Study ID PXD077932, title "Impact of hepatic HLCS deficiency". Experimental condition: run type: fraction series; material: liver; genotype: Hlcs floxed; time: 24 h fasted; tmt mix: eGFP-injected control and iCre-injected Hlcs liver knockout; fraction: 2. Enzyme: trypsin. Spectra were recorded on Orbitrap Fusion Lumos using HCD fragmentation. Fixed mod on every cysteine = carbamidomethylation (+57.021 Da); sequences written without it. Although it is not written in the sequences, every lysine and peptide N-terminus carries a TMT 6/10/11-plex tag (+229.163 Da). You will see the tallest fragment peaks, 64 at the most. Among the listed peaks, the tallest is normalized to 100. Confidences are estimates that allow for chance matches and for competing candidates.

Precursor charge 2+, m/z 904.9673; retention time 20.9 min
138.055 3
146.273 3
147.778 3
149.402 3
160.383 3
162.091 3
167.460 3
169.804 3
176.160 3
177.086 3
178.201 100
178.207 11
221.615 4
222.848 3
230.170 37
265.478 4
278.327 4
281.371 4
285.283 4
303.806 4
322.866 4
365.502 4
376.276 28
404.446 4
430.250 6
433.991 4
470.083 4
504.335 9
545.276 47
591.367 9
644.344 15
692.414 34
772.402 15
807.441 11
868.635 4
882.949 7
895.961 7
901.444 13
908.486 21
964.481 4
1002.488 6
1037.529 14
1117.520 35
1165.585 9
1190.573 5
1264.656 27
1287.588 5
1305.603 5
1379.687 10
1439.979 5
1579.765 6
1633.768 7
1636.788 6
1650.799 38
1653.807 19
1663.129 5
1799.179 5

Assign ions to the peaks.
230.170: intact tag, 376.276: y1, 430.250: b2, 504.335: y2, 545.276: b3, 591.367: y3, 644.344: b4, 692.414: y4, 772.402: b5, 807.441: y5, 895.961: precursor-18^2, 901.444: b6, 908.486: y6, 1002.488: b7, 1037.529: y7, 1117.520: b8, 1165.585: y8, 1264.656: y9, 1287.588: b10-18, 1305.603: b10, 1379.687: y10

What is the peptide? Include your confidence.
{"AEDVQETDTSQK": "confident"}

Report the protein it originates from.
Alpha-1-antitrypsin 1-1 (Serpina1a, P07758), residues 24 to 35; number of other genes with the same peptide: 4.

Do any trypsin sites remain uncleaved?
None were missed.